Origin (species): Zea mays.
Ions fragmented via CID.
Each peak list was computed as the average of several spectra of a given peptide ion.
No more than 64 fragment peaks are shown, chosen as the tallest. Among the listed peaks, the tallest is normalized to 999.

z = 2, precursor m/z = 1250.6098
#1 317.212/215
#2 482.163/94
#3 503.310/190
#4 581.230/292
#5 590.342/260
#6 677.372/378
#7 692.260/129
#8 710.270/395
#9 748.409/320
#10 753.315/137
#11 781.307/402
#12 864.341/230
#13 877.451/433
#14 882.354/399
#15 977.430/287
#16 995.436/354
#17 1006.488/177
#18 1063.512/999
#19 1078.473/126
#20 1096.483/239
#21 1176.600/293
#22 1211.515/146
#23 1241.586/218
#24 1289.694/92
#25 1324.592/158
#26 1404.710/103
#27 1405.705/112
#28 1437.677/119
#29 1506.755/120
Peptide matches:
1. FSSC[Carbamidomethyl]VEATLTDLLGEEASSSVVAK | confident, 99%
Mods: carbamidomethylation on C4 | Molecular formula: C106H174N26O41S | Stretches of unproven order: F1-C4, S20-V21, V22-K24
Identified fragments: y3 (317.212) | y5 (503.310) | y6 (590.342) | y7 (677.372) | y8 (748.409) | y9 (877.451) | y10 (1006.488) | y11 (1063.512) | y12 (1176.600) | y14 (1404.710) | b4 (482.163) | b5 (581.230) | b6 (710.270) | b7 (781.307) | b8 (882.354) | b9 (995.436) | b10 (1096.483) | b11 (1211.515) | b12 (1324.592) | b13 (1437.677) | b6-18 (692.260) | b8-18 (864.341) | b9-18 (977.430) | b10-18 (1078.473) | a7 (753.315) | precursor-18^2 (1241.586) | y14 13C (1405.705)